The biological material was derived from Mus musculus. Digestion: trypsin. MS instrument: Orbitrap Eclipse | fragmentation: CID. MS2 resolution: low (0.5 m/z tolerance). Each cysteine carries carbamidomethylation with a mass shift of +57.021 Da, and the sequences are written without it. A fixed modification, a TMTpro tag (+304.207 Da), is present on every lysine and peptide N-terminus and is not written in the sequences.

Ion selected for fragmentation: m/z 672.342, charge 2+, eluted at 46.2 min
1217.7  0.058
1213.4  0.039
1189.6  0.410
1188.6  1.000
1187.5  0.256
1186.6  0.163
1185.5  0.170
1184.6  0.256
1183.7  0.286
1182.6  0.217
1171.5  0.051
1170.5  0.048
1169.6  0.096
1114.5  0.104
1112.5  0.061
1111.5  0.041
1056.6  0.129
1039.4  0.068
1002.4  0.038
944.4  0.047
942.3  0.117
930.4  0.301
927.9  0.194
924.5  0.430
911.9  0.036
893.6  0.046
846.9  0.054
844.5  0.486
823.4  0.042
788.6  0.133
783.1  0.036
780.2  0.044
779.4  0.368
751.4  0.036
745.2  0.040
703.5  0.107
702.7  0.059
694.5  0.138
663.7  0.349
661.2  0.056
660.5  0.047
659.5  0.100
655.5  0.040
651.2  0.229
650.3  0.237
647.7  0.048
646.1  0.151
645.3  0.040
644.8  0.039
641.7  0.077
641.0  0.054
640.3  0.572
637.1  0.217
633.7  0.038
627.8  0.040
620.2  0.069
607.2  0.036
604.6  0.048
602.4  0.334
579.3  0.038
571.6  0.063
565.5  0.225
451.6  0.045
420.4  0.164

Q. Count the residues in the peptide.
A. Residues: 8.

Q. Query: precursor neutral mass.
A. First m/z − 1.00728, then × 2: 1342.669 Da.

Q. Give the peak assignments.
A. y4 (565.5) | y5 +E (694.5) | y6 +E (823.4) | y7 +T (924.5) | b1 +D (420.4) | b3 +TE (650.3) | b4 +E (779.4) | b6 +YN (1056.6) | b7 +L (1169.6) | b6-NH3 (1039.4) | precursor-H2O^2+ (663.7) | b4 iso1 (780.2) | b7 iso1 (1170.5)

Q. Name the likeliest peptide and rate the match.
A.
1) DTEEYNLR (0.99)

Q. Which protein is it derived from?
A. Heterogeneous nuclear ribonucleoprotein A3 (Hnrnpa3, Q8BG05), residues 136 to 143; it is shared, with other genes numbering 1.

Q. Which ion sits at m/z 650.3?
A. For m/z 650.3, the assignment is b3: the first 3 residues (DTE), charge 1+.

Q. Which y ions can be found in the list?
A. y4, y5, y6 and y7.